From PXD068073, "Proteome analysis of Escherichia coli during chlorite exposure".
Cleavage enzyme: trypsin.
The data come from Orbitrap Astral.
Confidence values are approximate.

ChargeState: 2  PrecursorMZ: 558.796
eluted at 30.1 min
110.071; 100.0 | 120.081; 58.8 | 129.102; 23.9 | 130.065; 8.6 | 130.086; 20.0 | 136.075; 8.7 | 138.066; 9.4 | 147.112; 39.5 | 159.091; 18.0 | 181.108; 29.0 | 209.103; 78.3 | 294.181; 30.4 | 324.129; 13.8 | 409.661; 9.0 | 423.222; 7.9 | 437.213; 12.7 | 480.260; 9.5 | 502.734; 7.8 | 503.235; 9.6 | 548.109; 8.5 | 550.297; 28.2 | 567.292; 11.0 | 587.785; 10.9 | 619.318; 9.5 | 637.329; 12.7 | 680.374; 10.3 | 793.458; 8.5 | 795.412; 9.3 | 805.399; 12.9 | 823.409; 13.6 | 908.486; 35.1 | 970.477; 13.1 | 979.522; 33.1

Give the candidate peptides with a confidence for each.
HADLLSWFK, probability 99%

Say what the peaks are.
110.071: Imm-H, 209.103: b2, 120.081: Imm-F, 147.112: y1, 908.486: y7, 979.522: y8, 294.181: y2, 181.108: a2, 550.297: b5, 129.102: y1-H2O, 130.086: y1-NH3, 159.091: Imm-W, 324.129: b3, 823.409: b7, 970.477: b8, 805.399: b7-H2O, 637.329: b6, 437.213: b4, 567.292: y4, 680.374: y5, 480.260: y3, 619.318: b6-H2O, 795.412: a7, 793.458: y6

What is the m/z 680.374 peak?
Ion: y5. m/z: 680.374. Corresponds to the last 5 residues (LSWFK), charge 1+.

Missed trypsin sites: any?
Missed cleavages: none.